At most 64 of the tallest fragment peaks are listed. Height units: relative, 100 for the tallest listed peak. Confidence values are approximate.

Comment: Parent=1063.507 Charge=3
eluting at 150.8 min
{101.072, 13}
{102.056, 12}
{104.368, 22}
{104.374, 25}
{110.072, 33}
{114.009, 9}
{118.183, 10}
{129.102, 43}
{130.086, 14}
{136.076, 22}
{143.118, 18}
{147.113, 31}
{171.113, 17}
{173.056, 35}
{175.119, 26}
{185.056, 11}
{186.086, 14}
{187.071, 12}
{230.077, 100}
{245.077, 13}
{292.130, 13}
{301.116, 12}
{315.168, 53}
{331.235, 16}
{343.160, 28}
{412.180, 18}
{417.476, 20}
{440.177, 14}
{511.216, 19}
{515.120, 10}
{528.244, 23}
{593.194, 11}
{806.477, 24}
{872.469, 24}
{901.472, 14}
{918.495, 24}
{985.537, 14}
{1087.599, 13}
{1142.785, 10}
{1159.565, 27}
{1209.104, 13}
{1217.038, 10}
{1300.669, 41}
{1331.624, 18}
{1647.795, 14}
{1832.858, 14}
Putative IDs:
#1 N[+0.9840]GGINADEVSYVNAHGTSTPLGDKNETDALK (good)
Modifications: deamidation on N1
Molecular formula: C133H210N38O53
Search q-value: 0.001
Labelled peaks: {"y1+ +K": 147.113, "y3+ +AL": 331.235, "y8+": 918.495, "y12+": 1300.669, "y22++": 1159.565, "y23++ +V": 1209.104, "b2+ +N[+0.9840]G": 173.056, "b3+ +G": 230.077, "b4+ +I": 343.160, "b6+ +NA": 528.244, "y1-H2O+": 129.102, "y1-NH3+": 130.086, "y8-NH3+": 901.472, "b5-NH3+": 440.177, "b6-NH3+": 511.216, "a4+": 315.168, "int. GI-CO": 143.118, "int. GI": 171.113, "int. NA": 186.086, "int. AD": 187.071, "int. DE": 245.077, "int. NAD": 301.116, "E immonium": 102.056, "H immonium": 110.072, "Y immonium": 136.076}

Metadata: The sample derives from Bordetella bronchiseptica. Sample conditions: material: cells; medium: Stainer-Scholte medium. Peptides were produced with trypsin as the protease. Tandem mass spectra were obtained on Q Exactive.